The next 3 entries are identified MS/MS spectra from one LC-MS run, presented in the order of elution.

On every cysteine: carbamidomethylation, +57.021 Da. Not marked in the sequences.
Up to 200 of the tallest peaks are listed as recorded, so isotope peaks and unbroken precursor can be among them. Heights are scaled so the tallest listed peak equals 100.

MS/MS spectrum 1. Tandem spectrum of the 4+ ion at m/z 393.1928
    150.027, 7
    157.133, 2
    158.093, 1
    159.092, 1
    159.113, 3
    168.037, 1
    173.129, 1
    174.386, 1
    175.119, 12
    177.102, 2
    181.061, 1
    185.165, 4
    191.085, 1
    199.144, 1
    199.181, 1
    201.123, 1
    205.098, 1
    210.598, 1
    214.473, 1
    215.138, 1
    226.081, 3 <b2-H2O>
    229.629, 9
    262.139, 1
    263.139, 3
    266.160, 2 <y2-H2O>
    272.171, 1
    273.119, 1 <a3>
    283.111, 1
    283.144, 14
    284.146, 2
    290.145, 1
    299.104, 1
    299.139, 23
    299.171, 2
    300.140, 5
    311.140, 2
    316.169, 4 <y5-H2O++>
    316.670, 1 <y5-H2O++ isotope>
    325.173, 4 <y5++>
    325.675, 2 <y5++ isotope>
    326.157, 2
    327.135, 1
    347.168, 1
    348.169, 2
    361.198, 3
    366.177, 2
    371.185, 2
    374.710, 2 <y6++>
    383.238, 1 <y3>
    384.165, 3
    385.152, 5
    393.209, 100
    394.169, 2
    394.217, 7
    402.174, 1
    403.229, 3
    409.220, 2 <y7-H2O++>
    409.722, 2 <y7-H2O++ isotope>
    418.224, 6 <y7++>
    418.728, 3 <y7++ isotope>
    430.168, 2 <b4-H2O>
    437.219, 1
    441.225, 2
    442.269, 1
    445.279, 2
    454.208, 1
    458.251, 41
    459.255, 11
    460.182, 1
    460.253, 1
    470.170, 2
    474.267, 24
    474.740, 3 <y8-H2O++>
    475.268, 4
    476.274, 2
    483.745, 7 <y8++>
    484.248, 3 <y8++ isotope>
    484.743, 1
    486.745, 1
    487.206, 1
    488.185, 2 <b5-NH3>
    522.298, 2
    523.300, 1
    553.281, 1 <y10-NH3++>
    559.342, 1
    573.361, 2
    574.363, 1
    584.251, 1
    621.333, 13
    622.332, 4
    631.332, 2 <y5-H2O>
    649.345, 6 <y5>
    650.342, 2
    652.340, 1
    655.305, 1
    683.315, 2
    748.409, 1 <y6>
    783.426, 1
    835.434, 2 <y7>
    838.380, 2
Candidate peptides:
* ENGFGVMSVHEVHK, fairly confident

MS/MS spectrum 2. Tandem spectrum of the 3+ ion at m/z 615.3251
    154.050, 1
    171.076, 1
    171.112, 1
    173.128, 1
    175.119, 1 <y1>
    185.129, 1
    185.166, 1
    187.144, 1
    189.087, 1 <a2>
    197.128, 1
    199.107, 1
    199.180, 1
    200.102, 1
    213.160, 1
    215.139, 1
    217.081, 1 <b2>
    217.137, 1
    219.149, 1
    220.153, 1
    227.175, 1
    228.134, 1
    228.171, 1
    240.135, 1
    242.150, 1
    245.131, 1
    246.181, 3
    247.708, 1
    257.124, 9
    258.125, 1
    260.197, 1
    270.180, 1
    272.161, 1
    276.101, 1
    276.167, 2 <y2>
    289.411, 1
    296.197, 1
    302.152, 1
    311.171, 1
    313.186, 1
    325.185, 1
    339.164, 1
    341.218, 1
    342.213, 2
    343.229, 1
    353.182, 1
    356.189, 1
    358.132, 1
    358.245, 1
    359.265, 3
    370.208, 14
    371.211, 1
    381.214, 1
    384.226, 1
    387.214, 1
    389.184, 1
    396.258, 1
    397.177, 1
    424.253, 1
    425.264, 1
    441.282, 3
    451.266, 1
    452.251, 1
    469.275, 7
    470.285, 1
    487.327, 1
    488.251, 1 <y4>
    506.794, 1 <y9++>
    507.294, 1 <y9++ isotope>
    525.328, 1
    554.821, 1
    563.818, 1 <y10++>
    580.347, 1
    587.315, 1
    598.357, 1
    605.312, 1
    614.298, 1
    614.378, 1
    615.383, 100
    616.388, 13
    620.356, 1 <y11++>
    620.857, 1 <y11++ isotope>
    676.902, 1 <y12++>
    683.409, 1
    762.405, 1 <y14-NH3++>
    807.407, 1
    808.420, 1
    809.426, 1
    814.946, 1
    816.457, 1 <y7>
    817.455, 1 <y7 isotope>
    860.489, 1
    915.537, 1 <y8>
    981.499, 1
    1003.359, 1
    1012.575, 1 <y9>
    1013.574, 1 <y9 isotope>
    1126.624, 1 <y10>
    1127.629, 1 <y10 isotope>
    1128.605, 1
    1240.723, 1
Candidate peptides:
* SESGMIINPVTVKPDTR, fairly confident

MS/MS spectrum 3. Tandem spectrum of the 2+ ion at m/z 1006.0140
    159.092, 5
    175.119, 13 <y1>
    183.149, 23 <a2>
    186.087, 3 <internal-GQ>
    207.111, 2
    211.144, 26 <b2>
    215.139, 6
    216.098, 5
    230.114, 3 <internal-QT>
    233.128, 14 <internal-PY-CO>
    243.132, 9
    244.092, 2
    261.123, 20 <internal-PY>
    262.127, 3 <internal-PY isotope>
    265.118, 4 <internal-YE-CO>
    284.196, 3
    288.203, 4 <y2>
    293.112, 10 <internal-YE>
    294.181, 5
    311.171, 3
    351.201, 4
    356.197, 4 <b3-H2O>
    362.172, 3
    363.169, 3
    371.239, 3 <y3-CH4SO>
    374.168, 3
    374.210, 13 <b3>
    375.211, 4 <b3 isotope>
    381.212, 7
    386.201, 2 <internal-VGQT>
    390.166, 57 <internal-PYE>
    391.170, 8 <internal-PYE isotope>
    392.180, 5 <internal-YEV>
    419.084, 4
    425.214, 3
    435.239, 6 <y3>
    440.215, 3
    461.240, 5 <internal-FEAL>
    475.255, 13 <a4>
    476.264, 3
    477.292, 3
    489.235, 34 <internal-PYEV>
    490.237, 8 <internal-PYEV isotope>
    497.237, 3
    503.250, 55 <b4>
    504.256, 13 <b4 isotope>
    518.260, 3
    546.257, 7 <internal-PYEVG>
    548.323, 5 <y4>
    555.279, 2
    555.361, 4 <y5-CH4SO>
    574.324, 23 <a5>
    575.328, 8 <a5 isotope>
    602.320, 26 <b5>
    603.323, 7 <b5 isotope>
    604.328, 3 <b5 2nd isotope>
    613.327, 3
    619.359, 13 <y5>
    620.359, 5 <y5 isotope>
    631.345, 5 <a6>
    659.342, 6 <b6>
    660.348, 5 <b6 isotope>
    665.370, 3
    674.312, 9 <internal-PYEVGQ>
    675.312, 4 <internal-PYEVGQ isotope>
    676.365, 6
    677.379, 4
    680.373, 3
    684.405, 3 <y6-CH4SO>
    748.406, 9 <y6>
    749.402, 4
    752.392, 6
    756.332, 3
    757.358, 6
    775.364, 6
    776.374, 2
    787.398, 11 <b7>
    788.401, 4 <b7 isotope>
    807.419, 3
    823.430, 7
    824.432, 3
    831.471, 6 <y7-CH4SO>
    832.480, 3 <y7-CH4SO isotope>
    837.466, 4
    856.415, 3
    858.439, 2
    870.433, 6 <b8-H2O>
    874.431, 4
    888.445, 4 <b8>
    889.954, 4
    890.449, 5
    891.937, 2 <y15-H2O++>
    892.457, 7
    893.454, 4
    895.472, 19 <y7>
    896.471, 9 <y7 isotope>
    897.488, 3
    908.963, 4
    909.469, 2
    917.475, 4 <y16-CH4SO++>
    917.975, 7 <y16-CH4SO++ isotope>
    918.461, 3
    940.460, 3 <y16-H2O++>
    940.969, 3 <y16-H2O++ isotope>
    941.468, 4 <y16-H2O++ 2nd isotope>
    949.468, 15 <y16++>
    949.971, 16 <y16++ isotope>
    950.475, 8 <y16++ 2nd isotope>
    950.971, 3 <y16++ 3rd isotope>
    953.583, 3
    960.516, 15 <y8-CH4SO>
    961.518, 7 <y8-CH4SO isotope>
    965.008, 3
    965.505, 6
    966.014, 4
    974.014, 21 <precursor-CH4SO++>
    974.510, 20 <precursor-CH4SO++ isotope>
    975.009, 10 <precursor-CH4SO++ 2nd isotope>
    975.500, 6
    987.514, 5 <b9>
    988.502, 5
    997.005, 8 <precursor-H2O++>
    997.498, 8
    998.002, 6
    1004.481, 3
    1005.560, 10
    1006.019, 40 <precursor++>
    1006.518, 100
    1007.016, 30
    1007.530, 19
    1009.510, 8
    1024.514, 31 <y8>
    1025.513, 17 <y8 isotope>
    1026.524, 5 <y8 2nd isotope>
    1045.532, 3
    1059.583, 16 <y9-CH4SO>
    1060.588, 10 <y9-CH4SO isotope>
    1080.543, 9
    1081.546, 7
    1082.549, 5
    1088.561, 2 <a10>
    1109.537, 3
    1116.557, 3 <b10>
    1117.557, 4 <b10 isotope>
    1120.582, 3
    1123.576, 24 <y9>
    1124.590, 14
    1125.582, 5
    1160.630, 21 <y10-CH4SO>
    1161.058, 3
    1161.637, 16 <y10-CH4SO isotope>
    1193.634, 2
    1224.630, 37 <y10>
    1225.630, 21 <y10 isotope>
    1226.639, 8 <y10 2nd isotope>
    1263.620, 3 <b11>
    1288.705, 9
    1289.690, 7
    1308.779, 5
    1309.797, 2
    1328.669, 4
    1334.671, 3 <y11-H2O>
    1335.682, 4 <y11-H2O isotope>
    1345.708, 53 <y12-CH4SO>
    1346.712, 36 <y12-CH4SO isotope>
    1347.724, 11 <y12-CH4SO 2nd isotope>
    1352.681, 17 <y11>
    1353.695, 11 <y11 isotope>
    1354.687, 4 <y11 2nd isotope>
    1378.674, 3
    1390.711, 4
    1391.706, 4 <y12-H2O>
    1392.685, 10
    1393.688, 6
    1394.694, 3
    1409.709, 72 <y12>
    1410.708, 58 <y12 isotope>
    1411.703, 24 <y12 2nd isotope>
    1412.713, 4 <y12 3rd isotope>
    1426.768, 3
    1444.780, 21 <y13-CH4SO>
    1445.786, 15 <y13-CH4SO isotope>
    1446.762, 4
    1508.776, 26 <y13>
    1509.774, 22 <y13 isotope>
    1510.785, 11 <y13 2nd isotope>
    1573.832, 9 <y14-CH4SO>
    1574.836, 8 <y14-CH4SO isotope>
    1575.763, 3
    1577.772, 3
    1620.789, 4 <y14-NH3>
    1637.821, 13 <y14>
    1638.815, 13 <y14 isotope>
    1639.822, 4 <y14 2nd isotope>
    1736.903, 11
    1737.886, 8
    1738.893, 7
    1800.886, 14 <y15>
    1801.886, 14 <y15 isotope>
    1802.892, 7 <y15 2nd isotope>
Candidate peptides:
* LPYEVGQTVEFEALM(+15.99)LR, confident

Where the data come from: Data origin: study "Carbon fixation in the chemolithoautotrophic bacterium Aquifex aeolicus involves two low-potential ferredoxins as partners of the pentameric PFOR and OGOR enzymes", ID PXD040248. The sample was obtained from Aquifex aeolicus. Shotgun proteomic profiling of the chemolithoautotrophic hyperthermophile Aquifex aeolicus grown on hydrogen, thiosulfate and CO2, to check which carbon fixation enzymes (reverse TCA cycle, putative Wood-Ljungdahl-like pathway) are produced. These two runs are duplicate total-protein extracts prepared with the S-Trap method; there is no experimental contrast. The sample: strain: VF5; material: cells; medium: SME mineral medium with thiosulfate under H2/CO2; time: late exponential phase; extract: total protein extract (5% SDS), S-Trap digestion. The proteins were cleaved with trypsin. These are HCD spectra acquired on Q Exactive.